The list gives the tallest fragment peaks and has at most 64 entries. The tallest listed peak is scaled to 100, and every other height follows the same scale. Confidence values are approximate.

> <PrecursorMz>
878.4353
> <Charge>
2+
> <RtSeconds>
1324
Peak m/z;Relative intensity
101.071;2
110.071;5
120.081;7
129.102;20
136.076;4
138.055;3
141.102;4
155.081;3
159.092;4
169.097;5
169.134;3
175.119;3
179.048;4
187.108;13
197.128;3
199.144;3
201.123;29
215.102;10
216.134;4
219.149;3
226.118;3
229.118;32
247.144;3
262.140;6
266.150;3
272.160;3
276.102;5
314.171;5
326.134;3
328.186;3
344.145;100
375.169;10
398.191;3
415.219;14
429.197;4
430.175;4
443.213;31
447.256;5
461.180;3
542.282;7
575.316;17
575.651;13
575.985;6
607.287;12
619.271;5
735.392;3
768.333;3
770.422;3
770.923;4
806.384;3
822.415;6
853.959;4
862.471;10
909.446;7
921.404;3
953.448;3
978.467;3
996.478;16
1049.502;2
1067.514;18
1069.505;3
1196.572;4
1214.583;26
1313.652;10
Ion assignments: 262.14 is y2 | 447.26 is y4 | 607.29 is y5 | 822.42 is y7 | 909.45 is y8 | 996.48 is y9 | 1067.51 is y10 | 1214.58 is y11 | 1313.65 is y12 | 229.12 is b2 | 344.15 is b3 | 443.21 is b4 | 542.28 is b5 | 129.10 is y1-H2O | 978.47 is y9-H2O | 1049.50 is y10-H2O | 1196.57 is y11-H2O | 326.13 is b3-H2O | 201.12 is a2 | 415.22 is a4 | 187.11 is int. DV-CO | 199.14 is int. VV | 215.10 is int. DV | 216.13 is int. SK | 219.15 is int. VF-CO | 247.14 is int. VF | 314.17 is int. DVV | 328.19 is int. LDV | 461.18 is int. C[+57.0215]GKD | 120.08 is imm F
Potential peptides: {"DLDVVFASSSKC[+57.0215]GKDK": "near certain, 99%"}
Formula: C74H122N20O27S | Precursor error: +2.9 ppm | Precursor neutral mass: 1754.856 Da | Order not fixed by the main ion series: D1-L2, S10-K11, G13-K14, D15-K16

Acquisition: The sample comes from Homo sapiens. Sample details: strain: EBV-transformed B-lymphoblastoid cell line; material: cells; medium: RPMI with 10% fetal calf serum; extract: HLA-DQ bound peptides, anti-DQ affinity purification and acid elution; method: nano-LC C18, Q Exactive data-dependent acquisition, positive mode. The fragmentation method was HCD.